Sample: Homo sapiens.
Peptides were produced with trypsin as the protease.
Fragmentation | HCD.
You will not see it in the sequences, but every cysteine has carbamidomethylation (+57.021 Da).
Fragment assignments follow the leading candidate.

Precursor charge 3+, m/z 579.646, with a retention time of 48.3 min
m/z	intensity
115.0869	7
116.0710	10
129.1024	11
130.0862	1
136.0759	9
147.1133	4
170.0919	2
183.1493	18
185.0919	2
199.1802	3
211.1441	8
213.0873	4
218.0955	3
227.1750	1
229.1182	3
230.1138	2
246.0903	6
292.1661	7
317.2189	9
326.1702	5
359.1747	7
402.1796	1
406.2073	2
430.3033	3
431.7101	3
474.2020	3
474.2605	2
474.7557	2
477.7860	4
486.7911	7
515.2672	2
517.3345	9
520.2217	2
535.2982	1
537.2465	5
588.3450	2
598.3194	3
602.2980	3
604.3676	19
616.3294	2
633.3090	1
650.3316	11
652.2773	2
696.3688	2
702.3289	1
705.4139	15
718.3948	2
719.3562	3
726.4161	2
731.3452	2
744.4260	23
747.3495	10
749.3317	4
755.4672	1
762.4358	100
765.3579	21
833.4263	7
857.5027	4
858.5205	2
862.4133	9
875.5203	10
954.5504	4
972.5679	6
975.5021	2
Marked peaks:
m/z 147.1133: y_1
m/z 317.2189: y_3
m/z 430.3033: y_4
m/z 517.3345: y_5
m/z 604.3676: y_6
m/z 705.4139: y_7
m/z 762.4358: y_8
m/z 875.5203: y_9
m/z 972.5679: y_10
m/z 486.7911: y_10++
m/z 292.1661: b_2
m/z 406.2073: b_3
m/z 537.2465: b_4
m/z 650.3316: b_5
m/z 765.3579: b_6
m/z 862.4133: b_7
m/z 431.7101: b_7++
m/z 975.5021: b_8
m/z 129.1024: y_1-H2O
m/z 130.0862: y_1-NH3
m/z 744.4260: y_8-H2O
m/z 857.5027: y_9-H2O
m/z 477.7860: y_10-H2O++
m/z 535.2982: y_11-H2O++
m/z 520.2217: b_4-NH3
m/z 633.3090: b_5-NH3
m/z 747.3495: b_6-H2O
m/z 183.1493: internal PL-CO
m/z 185.0919: internal DP-CO
m/z 211.1441: internal PL
m/z 213.0873: internal DP
m/z 218.0955: internal NM-CO
m/z 229.1182: internal ID
m/z 246.0903: internal NM
m/z 326.1702: internal IDP
m/z 359.1747: internal NMI
m/z 474.2020: internal NMID
m/z 136.0759: immonium Y
Top candidate: YKNMIDPLGTSSLGLK (prob. 0.99)
Share of listed intensity explained: 83%
From protein: Sodium- and chloride-dependent glycine transporter 2 (SLC6A5, Q9Y345)
Position in protein: 770-785
Species: Homo sapiens
Neutral mass: 1735.916 Da
Order not fixed by the main ion series: Y1-K2, G14-L15